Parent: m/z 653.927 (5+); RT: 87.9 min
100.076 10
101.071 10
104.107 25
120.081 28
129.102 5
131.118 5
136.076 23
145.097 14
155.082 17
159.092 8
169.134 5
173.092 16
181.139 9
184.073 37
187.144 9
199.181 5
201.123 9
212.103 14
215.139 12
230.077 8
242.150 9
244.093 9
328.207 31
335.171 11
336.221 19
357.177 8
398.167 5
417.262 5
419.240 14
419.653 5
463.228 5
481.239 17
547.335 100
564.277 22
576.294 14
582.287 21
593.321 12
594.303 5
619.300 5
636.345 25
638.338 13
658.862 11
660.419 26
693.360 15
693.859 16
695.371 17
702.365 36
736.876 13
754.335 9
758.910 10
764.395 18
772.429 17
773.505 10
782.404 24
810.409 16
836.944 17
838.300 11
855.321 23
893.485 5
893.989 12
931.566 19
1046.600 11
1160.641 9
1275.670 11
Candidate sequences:
* PGPTQTLSPNGENNNDIIQDNN[+0.9840]GTIIPFRK - 0.90
Mods: deamidation on N22; Matched intensity: 57%; Protein: Microtubule-associated protein RP/EB family member 2 (MAPRE2, Q15555); Taxon: Homo sapiens; Order not fixed by the main ion series: P1-G2, P3-Q5, P9-I17, G23-T24, P27-K30
Peak labels: 547.335: y4, 702.365: y12^2, 120.081: F immonium, 660.419: y5, 782.404: b8, 564.277: b6-H2O, 582.287: b6, 931.566: y8, 764.395: b8-H2O, 695.371: b7, 481.239: b5, 155.082: b2, 693.859: y12-NH3^2, 693.360: y12-H2O^2, 212.103: int(PN), 638.338: y11^2, 215.139: int(TL), 1275.670: y11, 1046.600: y9, 335.171: b4-H2O, 101.071: Q immonium, 773.505: y6, 758.910: y13^2, 242.150: int(IQ), 244.093: int(EN), 187.144: int(TL-CO), 1160.641: y10, 201.123: int(LS), 357.177: int(IQD), 230.077: int(ND), 398.167: int(PNGE), 129.102: y1-H2O, 463.228: b5-H2O

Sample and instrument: Organism(s): Homo sapiens. Sample conditions: material: T lymphocyte nuclei; extract: TiO2 phosphopeptide enrichment; silac mix: resting vs IL-2 stimulated 5 min. The peptides come from proteins digested with trypsin. For these spectra the fragmentation method was HCD.